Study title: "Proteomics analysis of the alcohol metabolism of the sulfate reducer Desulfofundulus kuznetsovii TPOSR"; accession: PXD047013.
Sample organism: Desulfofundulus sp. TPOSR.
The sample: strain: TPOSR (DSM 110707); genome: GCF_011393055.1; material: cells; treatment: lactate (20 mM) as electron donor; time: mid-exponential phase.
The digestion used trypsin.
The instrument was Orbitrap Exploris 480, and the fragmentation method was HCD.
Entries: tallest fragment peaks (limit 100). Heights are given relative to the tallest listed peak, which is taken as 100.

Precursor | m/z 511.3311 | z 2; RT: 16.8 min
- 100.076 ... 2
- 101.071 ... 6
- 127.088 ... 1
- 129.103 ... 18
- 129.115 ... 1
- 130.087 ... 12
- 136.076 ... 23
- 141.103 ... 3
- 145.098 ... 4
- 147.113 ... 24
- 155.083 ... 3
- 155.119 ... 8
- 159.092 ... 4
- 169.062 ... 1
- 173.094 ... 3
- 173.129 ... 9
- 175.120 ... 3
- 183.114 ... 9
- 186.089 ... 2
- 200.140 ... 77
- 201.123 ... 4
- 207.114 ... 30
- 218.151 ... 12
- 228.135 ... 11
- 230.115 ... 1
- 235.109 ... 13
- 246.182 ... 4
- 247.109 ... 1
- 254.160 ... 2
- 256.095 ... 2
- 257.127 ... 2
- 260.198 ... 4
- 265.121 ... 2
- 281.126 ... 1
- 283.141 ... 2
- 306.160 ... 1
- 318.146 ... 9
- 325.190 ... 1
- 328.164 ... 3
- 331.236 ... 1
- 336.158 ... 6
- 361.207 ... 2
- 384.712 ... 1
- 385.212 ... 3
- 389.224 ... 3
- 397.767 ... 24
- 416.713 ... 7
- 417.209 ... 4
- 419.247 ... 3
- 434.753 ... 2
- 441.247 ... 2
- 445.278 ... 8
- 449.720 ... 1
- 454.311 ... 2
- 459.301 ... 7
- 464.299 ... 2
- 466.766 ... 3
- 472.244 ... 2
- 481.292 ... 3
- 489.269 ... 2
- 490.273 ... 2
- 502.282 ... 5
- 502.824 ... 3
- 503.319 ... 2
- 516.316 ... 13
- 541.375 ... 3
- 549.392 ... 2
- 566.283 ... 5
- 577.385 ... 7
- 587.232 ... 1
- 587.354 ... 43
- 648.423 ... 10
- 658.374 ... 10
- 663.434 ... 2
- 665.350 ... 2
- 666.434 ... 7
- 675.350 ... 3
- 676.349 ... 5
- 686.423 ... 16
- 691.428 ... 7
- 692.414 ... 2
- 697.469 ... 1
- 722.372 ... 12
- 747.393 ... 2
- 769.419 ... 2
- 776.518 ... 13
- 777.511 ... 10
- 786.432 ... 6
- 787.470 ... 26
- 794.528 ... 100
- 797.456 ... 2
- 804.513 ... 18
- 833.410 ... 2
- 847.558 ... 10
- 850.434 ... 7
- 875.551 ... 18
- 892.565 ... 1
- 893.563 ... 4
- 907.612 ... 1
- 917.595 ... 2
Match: NIPRPLLAK, confident
Formula: C47H84N14O11; Bond coverage: 7 of 8; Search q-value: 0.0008; Source protein: DRTGG domain-containing protein (SAMN02745219_01242, A0A1M6EMC6); Precursor neutral mass: 1020.648 Da
Ion assignments: y1-H2O 129.10, imm(R) 129.12, y1-NH3 130.09, y1 147.11, a2 200.14, y2-NH3 201.12, y2 218.15, b2 228.14, internal PR 254.16, b3 325.19, y3 331.24, y7++ 397.77, y8++ 454.31, internal IPRP 464.30, b4 481.29, y5 541.38, internal PRPLL 577.39, internal PRPLLA 648.42, a6 663.43, b6 691.43, y6 697.47, a7 776.52, y7 794.53, b7 804.51, a8 847.56, b8 875.55, y8 907.61